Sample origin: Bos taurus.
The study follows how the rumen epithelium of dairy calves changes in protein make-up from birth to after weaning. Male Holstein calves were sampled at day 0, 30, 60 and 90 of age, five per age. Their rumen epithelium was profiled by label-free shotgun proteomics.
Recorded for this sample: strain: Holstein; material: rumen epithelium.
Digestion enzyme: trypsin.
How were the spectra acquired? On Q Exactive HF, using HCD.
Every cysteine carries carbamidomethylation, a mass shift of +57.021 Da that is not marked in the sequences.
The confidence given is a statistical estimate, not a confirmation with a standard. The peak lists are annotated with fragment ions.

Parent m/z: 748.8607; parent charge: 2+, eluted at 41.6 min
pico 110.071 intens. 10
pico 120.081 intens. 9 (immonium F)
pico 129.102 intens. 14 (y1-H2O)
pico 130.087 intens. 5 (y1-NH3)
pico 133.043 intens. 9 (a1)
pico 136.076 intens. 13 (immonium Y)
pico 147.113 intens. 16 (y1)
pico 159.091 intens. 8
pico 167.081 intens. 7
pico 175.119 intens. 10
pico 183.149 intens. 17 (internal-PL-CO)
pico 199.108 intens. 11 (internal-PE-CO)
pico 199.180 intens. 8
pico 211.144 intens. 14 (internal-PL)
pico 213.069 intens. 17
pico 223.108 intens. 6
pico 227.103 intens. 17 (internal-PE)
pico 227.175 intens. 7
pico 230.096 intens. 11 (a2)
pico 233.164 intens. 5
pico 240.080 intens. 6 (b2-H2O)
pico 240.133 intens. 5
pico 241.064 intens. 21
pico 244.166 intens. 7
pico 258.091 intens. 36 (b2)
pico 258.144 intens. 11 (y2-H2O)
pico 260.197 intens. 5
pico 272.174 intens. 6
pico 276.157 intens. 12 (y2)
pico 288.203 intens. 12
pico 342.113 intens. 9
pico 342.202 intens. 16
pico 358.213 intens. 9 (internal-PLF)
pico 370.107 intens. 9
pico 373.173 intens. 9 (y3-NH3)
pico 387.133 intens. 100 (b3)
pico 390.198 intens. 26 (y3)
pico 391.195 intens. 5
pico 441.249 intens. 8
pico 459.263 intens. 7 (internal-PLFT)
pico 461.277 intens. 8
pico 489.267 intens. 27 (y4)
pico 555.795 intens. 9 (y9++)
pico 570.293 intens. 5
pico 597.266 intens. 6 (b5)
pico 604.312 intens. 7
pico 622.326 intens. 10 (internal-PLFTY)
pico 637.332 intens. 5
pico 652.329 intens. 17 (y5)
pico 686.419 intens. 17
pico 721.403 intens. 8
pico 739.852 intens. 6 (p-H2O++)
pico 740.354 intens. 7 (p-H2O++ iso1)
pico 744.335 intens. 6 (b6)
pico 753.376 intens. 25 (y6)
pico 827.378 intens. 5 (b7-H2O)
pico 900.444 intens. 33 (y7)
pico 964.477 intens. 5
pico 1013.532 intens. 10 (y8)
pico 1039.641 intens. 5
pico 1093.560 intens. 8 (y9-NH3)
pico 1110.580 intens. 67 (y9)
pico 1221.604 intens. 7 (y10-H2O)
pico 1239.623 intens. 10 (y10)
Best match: CPEPLFTYVNEK
Match confidence: secure
Chemical formula: C68H101N15O21S | Monoisotopic mass: 1495.7017 Da | Precursor error: +3.4 ppm | Cleavages seen: 10 of 11 | Protein: Uridylate-specific endoribonuclease (ENDOU, A6QLQ8) | Residues: 183-194 | Residues the ladder does not order: C1-P2